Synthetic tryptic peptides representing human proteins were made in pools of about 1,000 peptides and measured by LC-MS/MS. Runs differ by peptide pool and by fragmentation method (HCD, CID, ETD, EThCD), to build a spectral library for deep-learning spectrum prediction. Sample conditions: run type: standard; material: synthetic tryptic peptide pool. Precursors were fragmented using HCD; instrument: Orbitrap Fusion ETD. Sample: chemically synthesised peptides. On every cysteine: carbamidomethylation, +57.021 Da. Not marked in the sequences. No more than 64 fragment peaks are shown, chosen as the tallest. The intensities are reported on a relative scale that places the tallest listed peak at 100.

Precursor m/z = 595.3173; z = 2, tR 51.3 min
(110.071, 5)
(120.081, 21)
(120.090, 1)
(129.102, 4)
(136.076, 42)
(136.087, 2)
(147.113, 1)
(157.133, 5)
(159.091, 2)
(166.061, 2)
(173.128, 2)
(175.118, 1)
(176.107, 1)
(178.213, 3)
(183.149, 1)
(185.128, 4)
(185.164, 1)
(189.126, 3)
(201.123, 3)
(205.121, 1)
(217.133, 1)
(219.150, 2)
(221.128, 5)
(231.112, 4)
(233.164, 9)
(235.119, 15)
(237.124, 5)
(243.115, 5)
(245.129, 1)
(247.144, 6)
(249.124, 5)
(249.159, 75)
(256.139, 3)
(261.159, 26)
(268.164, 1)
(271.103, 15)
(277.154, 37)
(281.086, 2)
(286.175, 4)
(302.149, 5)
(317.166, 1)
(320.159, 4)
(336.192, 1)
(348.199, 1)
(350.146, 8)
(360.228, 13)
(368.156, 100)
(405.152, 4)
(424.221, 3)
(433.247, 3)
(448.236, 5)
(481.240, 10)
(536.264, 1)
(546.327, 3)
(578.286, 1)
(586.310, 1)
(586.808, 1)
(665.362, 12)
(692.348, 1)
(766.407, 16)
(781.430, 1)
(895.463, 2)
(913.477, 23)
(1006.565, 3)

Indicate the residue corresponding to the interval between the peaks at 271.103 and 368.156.
Here the gap is 97.053, a match for proline (P) with its residue mass of 97.053.

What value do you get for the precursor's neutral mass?
1188.620 Da, the result of (m/z minus 1.00728) times 2.

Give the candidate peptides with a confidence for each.
YLFTALLPHD (firm, 99%)

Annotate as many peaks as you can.
110.071 -> immonium H, 120.081 -> immonium F, 136.076 -> immonium Y, 157.133 -> AL-CO internal, 185.128 -> AL internal, 221.128 -> FT-CO internal, 231.112 -> FT-H2O internal, 233.164 -> LF-CO internal, 235.119 -> PH internal, 249.124 -> FT internal, 249.159 -> a2, 261.159 -> LF internal, 268.164 -> TAL-H2O internal, 271.103 -> y2, 277.154 -> b2, 286.175 -> TAL internal, 302.149 -> FTA-H2O internal, 320.159 -> FTA internal, 348.199 -> LPH internal, 350.146 -> y3-H2O, 368.156 -> y3, 424.221 -> b3, 433.247 -> LFTA internal, 448.236 -> y8-H2O++, 481.240 -> y4, 586.310 -> precursor-H2O++, 586.808 -> precursor-NH3++, 665.362 -> y6, 766.407 -> y7, 895.463 -> y8-H2O, 913.477 -> y8

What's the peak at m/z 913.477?
The ion observed at m/z 913.477 is y8. It represents the last 8 residues (FTALLPHD), charge 1+.